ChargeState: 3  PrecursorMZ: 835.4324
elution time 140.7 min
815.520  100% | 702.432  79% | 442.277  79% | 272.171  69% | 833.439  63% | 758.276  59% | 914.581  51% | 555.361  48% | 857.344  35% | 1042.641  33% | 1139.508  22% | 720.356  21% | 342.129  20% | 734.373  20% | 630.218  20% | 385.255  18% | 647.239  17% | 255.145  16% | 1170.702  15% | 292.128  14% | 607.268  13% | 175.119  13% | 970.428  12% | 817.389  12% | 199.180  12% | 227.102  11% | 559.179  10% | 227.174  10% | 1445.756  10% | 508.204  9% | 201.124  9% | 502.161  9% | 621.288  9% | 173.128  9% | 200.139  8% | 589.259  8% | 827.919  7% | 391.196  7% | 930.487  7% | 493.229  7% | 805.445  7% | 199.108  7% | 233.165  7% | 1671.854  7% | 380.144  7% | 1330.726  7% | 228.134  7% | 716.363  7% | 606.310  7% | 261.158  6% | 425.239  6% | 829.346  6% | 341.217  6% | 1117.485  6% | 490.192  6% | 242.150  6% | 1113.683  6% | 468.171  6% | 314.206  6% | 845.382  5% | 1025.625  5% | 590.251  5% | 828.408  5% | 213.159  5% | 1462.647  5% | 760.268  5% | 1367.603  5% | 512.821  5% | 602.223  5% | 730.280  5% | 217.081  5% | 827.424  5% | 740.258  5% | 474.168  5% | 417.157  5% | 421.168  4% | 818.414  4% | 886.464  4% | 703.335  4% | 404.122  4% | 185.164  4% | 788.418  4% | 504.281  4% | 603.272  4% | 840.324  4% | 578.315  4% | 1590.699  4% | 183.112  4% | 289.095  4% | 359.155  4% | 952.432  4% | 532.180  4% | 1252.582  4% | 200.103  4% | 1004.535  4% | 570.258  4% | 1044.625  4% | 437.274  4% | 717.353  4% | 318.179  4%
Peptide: ILSEYQVPEDC(cam)GAQVLFLGIPR, 0.99
Mods: carbamidomethylation on C11
Calculated mass: 2503.2781 Da
Precursor error: -1.1 ppm
Explained intensity: 73%
Cleavages seen: 19 of 21
Taxon: Aquifex aeolicus
Measured neutral mass: 2503.275 Da
Order not shown by the fragments: E4-Y5
Annotation:
internal LS-CO	173.13
y1	175.12
internal LS-H2O	183.11
internal VL-CO	185.16
internal PE-CO	199.11
a2	199.18
internal AQ	200.10
internal QV-CO	200.14
internal LS	201.12
internal VL	213.16
internal SE	217.08
internal PE	227.10
b2	227.17
internal QV	228.13
internal LF-CO	233.17
y2-NH3	255.15
internal LF	261.16
y2	272.17
internal C(cam)GA	289.10
internal YQ	292.13
b3	314.21
internal FLG	318.18
internal QVL	341.22
internal PED	342.13
internal SEY	380.14
y3	385.26
internal YQV	391.20
internal DC(cam)GA	404.12
internal C(cam)GAQ	417.16
internal EYQ	421.17
b4-H2O	425.24
y4	442.28
internal LSEY	493.23
internal PEDC(cam)	502.16
internal SEYQ	508.20
y5	555.36
internal PEDC(cam)G	559.18
a5	578.32
b5	606.31
internal PEDC(cam)GA	630.22
y6	702.43
b6-H2O	716.36
b6-NH3	717.35
b6	734.37
a7	805.45
y7	815.52
y15-H2O++	827.42
y15-NH3++	827.92
b7	833.44
y8	914.58
b8	930.49
y9-NH3	1025.63
y9	1042.64
y10	1113.68
y11	1170.70
y12	1330.73
y13	1445.76
b13	1462.65
b14	1590.70
y15	1671.85

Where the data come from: The sample comes from Aquifex aeolicus. Conditions of this sample: strain: VF5; material: cells; medium: SME mineral medium with thiosulfate under H2/CO2; time: late exponential phase; extract: total protein extract (5% SDS), S-Trap digestion. Proteins were subjected to digestion with trypsin. Fragmentation by HCD; spectra measured on Q Exactive.